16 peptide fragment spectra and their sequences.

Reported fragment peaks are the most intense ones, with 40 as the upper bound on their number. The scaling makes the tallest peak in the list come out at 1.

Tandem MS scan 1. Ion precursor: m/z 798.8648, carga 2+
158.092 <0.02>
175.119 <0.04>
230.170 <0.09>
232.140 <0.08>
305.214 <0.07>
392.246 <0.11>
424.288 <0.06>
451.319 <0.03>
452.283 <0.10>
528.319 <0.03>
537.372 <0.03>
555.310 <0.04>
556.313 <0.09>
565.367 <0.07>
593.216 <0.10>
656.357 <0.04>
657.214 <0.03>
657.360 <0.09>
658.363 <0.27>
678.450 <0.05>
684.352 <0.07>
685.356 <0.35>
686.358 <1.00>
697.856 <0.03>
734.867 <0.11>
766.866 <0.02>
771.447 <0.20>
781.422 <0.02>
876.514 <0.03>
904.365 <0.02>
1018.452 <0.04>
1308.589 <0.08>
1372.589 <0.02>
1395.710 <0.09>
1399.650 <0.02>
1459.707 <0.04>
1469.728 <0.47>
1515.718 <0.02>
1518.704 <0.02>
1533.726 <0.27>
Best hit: [+304.2071]-FILM[+15.9949]DC[+45.9877]M[+15.9949]EGR (90%)
Annotation: 175.12 = y1, 232.14 = y2, 657.21 = y5, 452.28 = b1, 565.37 = b2, 678.45 = b3, 158.09 = y1-NH3, 593.22 = y5-CH4SO, 876.51 = b5-CH4SO, 424.29 = a1, 537.37 = a2, 766.87 = parent-CH4SO²⁺, 305.21 = intact tag

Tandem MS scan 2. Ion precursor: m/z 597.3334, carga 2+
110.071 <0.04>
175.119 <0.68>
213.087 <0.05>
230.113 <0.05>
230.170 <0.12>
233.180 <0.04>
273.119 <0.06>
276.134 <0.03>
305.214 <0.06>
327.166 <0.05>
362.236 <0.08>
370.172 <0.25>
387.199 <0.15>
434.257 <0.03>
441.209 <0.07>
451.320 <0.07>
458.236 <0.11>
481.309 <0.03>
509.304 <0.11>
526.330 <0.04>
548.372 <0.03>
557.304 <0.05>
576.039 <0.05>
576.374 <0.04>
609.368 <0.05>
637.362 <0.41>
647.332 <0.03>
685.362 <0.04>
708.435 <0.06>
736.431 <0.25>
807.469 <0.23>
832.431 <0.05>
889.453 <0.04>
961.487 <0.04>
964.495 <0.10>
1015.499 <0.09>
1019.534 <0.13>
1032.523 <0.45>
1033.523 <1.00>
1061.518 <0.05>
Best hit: [TMTpro]-GFQVAPDR (99%)
Intensity explained: 53% | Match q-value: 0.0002
Annotation: 175.12 = y1, 387.20 = y3, 458.24 = y4, 557.30 = y5, 685.36 = y6, 832.43 = y7, 362.24 = b1, 509.30 = b2, 637.36 = b3, 736.43 = b4, 807.47 = b5, 273.12 = y2-NH3, 370.17 = y3-NH3, 441.21 = y4-NH3, 481.31 = a2, 609.37 = a3, 708.44 = a4, 213.09 = int(PD), 276.13 = int(FQ), 305.21 = intact tag

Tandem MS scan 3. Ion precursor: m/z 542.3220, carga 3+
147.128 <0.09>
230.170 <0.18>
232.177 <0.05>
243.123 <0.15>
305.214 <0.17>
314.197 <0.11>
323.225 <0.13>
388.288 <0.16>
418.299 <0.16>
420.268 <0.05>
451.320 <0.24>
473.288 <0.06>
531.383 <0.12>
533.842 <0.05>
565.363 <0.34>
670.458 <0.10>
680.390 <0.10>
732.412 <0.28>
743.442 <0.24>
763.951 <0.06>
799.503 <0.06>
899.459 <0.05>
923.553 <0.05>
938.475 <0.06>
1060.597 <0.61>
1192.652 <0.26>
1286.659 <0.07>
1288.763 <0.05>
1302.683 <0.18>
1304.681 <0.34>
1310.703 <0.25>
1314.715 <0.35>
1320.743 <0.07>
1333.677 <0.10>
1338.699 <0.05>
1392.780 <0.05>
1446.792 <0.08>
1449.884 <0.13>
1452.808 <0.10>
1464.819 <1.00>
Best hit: [TMTpro]-LLREEDNK[TMTpro] (99%)
Intensity explained: 30% | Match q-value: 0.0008
Annotation: 451.32 = y1, 565.36 = y2, 680.39 = y3, 938.48 = y5, 418.30 = b1, 531.38 = b2, 473.29 = b5²⁺, 1060.60 = b6, 670.46 = b3-NH3, 799.50 = b4-NH3, 305.21 = intact tag

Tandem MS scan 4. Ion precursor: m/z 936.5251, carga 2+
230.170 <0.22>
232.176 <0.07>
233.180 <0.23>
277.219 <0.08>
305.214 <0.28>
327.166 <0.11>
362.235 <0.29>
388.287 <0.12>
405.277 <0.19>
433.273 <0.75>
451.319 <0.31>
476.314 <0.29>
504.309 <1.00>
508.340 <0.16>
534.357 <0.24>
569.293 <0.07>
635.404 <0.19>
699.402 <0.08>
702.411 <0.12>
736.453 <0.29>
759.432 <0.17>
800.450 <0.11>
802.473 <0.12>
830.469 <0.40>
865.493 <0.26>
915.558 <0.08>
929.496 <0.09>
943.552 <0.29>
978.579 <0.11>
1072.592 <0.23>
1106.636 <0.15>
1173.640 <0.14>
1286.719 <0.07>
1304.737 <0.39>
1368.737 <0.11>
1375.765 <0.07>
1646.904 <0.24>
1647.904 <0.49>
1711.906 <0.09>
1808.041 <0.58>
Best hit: [TMTpro]-GAAPTGAIETTM[Oxidation]K[TMTpro] (99%)
Intensity explained: 75% | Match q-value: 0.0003
Annotation: 451.32 = y1, 699.40 = y3, 800.45 = y4, 929.50 = y5, 1368.74 = y10, 362.24 = b1, 433.27 = b2, 504.31 = b3, 702.41 = b5, 759.43 = b6, 830.47 = b7, 943.55 = b8, 1072.59 = b9, 1173.64 = b10, 534.36 = y2-CH4SO, 635.40 = y3-CH4SO, 736.45 = y4-CH4SO, 865.49 = y5-CH4SO, 978.58 = y6-CH4SO, 1106.64 = y8-CH4SO, 1304.74 = y10-CH4SO, 1375.77 = y11-CH4SO, 405.28 = a2, 476.31 = a3, 802.47 = a7, 915.56 = a8, 327.17 = int(APTG), 569.29 = int(PTGAIE), 305.21 = intact tag

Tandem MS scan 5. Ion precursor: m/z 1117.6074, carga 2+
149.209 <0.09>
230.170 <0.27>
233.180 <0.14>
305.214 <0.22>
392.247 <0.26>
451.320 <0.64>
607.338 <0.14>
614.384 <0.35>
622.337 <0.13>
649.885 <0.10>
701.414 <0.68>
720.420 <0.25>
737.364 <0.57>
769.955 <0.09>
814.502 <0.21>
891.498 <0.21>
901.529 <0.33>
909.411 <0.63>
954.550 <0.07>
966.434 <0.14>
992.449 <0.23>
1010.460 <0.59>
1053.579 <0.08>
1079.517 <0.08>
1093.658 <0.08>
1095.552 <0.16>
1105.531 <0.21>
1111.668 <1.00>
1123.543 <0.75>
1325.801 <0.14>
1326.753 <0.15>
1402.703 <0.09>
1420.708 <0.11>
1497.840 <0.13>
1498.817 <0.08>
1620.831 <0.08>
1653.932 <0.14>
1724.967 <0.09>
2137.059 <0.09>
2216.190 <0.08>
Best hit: [TMTpro]-STEDGDTLPLSLSYK[TMTpro] (99%)
Intensity explained: 77% | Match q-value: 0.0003
Annotation: 451.32 = y1, 614.38 = y2, 701.41 = y3, 814.50 = y4, 901.53 = y5, 1111.67 = y7, 1325.80 = y9, 1497.84 = y11, 392.25 = b1, 622.34 = b3, 737.36 = b4, 909.41 = b6, 1010.46 = b7, 1123.54 = b8, 1420.71 = b11, 1620.83 = b13, 1093.66 = y7-H2O, 992.45 = b7-H2O, 1105.53 = b8-H2O, 1402.70 = b11-H2O, 1095.55 = a8, 305.21 = intact tag

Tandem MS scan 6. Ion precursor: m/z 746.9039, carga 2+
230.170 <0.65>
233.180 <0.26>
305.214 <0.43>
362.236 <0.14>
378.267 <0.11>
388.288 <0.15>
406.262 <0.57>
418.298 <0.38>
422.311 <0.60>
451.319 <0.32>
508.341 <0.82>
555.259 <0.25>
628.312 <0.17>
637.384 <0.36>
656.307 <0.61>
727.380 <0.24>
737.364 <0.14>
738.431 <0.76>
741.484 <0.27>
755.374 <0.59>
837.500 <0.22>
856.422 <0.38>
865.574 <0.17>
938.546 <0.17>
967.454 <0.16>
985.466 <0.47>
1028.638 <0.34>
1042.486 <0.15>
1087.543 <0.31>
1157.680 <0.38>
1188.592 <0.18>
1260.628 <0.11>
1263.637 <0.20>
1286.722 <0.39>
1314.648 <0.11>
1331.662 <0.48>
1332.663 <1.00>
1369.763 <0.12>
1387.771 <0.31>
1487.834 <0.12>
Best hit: [+304.2071]-TC[+45.9877]TVTEGK[+304.2071] (90%)
Annotation: 451.32 = y1, 508.34 = y2, 637.38 = y3, 738.43 = y4, 837.50 = y5, 938.55 = y6, 1087.54 = y7, 406.26 = b1, 555.26 = b2, 656.31 = b3, 755.37 = b4, 856.42 = b5, 985.47 = b6, 1042.49 = b7, 737.36 = b4-H2O, 967.45 = b6-H2O, 378.27 = a1, 628.31 = a3, 727.38 = a4, 305.21 = intact tag

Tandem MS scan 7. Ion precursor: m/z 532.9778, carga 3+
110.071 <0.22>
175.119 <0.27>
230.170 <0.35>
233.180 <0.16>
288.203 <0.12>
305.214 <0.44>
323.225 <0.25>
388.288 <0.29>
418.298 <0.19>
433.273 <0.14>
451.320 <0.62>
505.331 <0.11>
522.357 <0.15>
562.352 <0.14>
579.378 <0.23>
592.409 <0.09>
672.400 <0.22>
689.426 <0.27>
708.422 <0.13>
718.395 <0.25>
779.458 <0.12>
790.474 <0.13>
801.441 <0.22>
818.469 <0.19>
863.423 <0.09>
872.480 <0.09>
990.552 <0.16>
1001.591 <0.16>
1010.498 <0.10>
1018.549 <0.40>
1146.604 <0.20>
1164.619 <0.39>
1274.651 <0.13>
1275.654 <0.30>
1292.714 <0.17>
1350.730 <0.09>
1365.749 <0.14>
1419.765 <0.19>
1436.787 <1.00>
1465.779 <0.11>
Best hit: [TMTpro]-LRDEAEQK[TMTpro] (99%)
Intensity explained: 42% | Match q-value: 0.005
Annotation: 451.32 = y1, 579.38 = y2, 708.42 = y3, 779.46 = y4, 418.30 = b1, 689.43 = b3, 818.47 = b4, 1018.55 = b6, 1146.60 = b7, 562.35 = y2-NH3, 672.40 = b3-NH3, 801.44 = b4-NH3, 872.48 = b5-NH3, 790.47 = a4, 990.55 = a6, 305.21 = intact tag

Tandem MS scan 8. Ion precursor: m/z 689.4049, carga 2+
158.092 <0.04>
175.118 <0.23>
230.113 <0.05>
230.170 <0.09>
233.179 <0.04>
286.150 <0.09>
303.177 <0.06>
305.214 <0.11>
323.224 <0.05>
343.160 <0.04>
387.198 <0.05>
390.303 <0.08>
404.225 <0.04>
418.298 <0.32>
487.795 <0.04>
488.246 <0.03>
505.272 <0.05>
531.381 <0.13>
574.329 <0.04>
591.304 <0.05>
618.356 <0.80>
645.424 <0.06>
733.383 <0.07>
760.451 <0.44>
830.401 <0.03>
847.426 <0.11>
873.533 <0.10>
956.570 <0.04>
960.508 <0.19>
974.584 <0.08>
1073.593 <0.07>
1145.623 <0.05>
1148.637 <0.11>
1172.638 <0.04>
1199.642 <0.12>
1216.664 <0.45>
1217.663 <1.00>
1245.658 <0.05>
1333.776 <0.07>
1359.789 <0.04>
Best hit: [TMTpro]-LINDLTTQR (99%)
Intensity explained: 58% | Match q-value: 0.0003
Annotation: 175.12 = y1, 303.18 = y2, 404.23 = y3, 505.27 = y4, 618.36 = y5, 733.38 = y6, 847.43 = y7, 960.51 = y8, 418.30 = b1, 531.38 = b2, 645.42 = b3, 760.45 = b4, 873.53 = b5, 974.58 = b6, 158.09 = y1-NH3, 286.15 = y2-NH3, 387.20 = y3-NH3, 488.25 = y4-NH3, 830.40 = y7-NH3, 956.57 = b6-H2O, 390.30 = a1, 230.11 = int(TQ), 343.16 = int(IND), 305.21 = intact tag

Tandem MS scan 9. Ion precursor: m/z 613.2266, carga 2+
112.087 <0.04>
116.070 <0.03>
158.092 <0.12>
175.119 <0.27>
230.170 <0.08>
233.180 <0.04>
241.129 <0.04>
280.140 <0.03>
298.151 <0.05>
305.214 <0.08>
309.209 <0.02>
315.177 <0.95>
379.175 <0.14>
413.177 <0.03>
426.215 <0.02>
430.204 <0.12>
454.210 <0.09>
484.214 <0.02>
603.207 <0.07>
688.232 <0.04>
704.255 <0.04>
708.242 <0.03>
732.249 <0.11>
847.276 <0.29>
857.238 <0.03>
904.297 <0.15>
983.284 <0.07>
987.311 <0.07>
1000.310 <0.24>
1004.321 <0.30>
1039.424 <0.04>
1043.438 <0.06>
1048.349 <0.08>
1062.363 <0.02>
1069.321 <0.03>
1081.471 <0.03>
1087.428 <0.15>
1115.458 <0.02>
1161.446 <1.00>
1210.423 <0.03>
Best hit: [+304.2071]-C[+45.9877]C[+45.9877]EDGM[+15.9949]R (90%)
Annotation: 175.12 = y1, 379.18 = y3, 454.21 = b1, 603.21 = b2, 732.25 = b3, 847.28 = b4, 904.30 = b5, 158.09 = y1-NH3, 315.18 = y3-CH4SO, 430.20 = y4-CH4SO, 708.24 = y6-CH4SO, 426.22 = a1, 704.26 = a3, 112.09 = immonium R-NH3, 305.21 = intact tag

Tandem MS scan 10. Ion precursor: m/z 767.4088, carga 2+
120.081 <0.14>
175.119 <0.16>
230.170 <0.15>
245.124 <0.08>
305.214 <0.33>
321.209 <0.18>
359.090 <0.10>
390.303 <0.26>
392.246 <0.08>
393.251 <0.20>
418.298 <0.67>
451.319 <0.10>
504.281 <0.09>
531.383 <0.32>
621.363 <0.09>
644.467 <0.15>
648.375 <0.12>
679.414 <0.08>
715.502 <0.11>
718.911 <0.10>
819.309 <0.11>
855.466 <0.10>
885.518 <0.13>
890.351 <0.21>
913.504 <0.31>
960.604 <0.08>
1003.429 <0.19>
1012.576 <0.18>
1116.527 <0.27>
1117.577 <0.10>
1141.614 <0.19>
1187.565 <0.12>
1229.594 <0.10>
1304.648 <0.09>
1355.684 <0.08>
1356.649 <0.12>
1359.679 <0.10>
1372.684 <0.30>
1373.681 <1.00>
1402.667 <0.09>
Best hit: [+304.2071]-LIIAGTSC[+45.9877]YSR (90%)
Annotation: 175.12 = y1, 819.31 = y7, 890.35 = y8, 1003.43 = y9, 1116.53 = y10, 418.30 = b1, 531.38 = b2, 644.47 = b3, 715.50 = b4, 960.60 = b7, 245.12 = y2-NH3, 390.30 = a1, 305.21 = intact tag

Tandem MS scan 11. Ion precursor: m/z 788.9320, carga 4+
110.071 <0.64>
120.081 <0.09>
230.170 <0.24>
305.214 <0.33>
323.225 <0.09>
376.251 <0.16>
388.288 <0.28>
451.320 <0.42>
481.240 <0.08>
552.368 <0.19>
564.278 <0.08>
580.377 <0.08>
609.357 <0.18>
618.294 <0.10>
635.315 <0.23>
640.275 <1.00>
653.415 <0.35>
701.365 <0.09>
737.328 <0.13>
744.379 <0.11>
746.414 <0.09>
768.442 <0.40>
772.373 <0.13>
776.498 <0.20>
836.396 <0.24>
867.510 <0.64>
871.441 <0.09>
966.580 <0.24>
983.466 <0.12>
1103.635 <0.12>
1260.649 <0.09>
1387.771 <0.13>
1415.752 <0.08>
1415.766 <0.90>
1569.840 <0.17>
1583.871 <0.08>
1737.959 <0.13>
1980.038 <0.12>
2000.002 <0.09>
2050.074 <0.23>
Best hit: [+304.2071]-AC[+45.9877]DPVFK[+304.2071]PGPPTNAHVVDTTK[+304.2071] (90%)
Annotation: 451.32 = y1, 552.37 = y2, 653.42 = y3, 768.44 = y4, 867.51 = y5, 966.58 = y6, 1103.64 = y7, 1583.87 = y12, 1737.96 = y14, 376.25 = b1, 640.28 = b3, 737.33 = b4, 836.40 = b5, 983.47 = b6, 1415.77 = b7, 1569.84 = b9, 2050.07 = b14, 1387.77 = a7, 481.24 = int(PPTNA), 564.28 = int(PGPPTN), 580.38 = int(FK[+304.2071]), 776.50 = int(PVFK[+304.2071]), 110.07 = immonium H, 120.08 = immonium F, 305.21 = intact tag

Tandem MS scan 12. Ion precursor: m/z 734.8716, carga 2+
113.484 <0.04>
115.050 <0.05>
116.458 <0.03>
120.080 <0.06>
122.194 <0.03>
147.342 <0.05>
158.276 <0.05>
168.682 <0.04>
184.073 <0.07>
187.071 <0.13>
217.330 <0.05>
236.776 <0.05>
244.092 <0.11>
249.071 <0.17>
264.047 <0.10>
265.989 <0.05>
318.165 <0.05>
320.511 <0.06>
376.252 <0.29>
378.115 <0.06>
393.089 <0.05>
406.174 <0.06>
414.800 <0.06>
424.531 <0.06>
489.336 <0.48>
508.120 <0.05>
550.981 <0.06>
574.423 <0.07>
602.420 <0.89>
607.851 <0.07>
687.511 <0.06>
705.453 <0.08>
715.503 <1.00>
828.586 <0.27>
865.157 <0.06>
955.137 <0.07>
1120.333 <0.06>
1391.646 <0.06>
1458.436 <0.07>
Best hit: [+304.2071]-ALLLLC[+45.9877]GGEDD (90%)
Annotation: 249.07 = y2, 378.12 = y3, 376.25 = b1, 489.34 = b2, 602.42 = b3, 715.50 = b4, 828.59 = b5, 574.42 = a3, 687.51 = a4, 115.05 = int(GG), 187.07 = int(GE), 244.09 = int(GGE), 264.05 = int(C[+45.9877]GG), 393.09 = int(C[+45.9877]GGE)

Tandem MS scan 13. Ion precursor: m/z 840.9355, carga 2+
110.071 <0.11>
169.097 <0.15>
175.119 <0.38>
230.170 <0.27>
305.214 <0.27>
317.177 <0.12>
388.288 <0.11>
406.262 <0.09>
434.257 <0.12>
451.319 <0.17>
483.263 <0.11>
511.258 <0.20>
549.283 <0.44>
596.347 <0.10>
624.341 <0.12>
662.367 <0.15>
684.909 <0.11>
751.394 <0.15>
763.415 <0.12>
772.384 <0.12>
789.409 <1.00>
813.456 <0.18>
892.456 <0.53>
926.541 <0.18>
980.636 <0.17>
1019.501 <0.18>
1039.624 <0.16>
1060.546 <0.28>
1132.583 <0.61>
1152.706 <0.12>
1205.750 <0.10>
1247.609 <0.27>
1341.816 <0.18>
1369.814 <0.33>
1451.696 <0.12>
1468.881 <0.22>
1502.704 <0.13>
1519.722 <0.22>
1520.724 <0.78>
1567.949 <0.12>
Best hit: [+304.2071]-EDITEPAIC[+45.9877]ALR (90%)
Annotation: 175.12 = y1, 789.41 = y7, 1019.50 = y9, 1132.58 = y10, 1247.61 = y11, 434.26 = b1, 549.28 = b2, 662.37 = b3, 763.42 = b4, 892.46 = b5, 1060.55 = b7, 772.38 = y7-NH3, 406.26 = a1, 169.10 = int(PA), 305.21 = intact tag

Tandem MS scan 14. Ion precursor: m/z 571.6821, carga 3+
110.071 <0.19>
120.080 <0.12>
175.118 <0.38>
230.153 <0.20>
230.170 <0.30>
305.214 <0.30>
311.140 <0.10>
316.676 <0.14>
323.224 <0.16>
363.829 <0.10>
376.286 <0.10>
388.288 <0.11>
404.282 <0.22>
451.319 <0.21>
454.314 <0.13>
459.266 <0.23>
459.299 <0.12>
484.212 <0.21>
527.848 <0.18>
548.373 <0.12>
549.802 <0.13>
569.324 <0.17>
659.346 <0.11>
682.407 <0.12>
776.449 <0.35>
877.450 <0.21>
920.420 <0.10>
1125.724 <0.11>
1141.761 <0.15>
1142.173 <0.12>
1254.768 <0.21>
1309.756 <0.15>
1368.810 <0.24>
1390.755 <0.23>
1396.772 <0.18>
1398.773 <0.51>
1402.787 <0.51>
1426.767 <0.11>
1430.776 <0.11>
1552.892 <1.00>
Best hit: [TMTpro]-VK[TMTpro]AFAENLGR (99%)
Intensity explained: 32% | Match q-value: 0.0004
Annotation: 175.12 = y1, 459.27 = y4, 659.35 = y6, 877.45 = y8, 1309.76 = y9, 404.28 = b1, 454.31 = b3²⁺, 527.85 = b4²⁺, 1125.72 = b5, 1254.77 = b6, 1368.81 = b7, 376.29 = a1, 120.08 = immonium F, 305.21 = intact tag

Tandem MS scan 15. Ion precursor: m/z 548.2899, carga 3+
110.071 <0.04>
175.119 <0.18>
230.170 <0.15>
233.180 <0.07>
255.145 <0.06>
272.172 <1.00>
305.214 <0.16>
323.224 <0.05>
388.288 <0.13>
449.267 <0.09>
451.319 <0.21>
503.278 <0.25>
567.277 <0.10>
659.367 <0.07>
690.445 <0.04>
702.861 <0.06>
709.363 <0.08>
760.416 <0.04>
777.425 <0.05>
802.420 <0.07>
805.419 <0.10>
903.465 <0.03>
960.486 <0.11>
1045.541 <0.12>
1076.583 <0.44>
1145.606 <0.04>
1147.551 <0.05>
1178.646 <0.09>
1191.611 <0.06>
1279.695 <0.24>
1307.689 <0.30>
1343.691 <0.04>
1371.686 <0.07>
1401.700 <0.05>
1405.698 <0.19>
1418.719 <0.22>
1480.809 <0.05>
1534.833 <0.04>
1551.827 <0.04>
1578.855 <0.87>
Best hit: [TMTpro]-M[Oxidation]DVGTVYREPR (90%)
Intensity explained: 51% | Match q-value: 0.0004
Annotation: 175.12 = y1, 272.17 = y2, 1076.58 = y9, 1191.61 = y10, 567.28 = b2, 1371.69 = b9, 255.15 = y2-NH3, 802.42 = y6-NH3, 903.47 = y7-NH3, 960.49 = y8-NH3, 503.28 = b2-CH4SO, 659.37 = b4-CH4SO, 760.42 = b5-CH4SO, 1178.65 = b8-CH4SO, 1307.69 = b9-CH4SO, 1343.69 = a9, 305.21 = intact tag

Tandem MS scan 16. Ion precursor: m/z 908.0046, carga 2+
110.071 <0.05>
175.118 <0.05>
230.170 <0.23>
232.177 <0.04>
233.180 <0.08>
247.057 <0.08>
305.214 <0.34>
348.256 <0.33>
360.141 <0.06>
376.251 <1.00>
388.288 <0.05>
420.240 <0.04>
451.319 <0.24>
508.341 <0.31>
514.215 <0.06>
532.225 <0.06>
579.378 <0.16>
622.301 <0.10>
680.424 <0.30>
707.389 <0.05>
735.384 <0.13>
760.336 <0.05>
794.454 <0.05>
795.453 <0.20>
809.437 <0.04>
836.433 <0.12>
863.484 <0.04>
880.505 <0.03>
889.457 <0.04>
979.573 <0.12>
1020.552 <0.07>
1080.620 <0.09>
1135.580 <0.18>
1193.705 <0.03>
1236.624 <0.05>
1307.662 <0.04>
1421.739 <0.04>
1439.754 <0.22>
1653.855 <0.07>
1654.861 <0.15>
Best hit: [+304.2071]-APC[+45.9877]LTALDTAGK[+304.2071] (90%)
Annotation: 451.32 = y1, 508.34 = y2, 579.38 = y3, 680.42 = y4, 795.45 = y5, 979.57 = y7, 1080.62 = y8, 1193.71 = y9, 1439.75 = y11, 376.25 = b1, 622.30 = b3, 735.38 = b4, 836.43 = b5, 1020.55 = b7, 1135.58 = b8, 1236.62 = b9, 1307.66 = b10, 1421.74 = y11-H2O, 889.46 = b6-H2O, 348.26 = a1, 707.39 = a4, 247.06 = int(PC[+45.9877]), 360.14 = int(PC[+45.9877]L), 532.23 = int(PC[+45.9877]LTA), 305.21 = intact tag

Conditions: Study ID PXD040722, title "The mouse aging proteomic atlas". The biological source of the sample is Mus musculus. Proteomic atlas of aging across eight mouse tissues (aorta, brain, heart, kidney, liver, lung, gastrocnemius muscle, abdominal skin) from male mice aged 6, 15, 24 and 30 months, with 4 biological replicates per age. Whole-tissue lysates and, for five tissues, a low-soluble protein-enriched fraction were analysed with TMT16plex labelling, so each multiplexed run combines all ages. The peptides result from digestion with trypsin. Run on Orbitrap Fusion Lumos.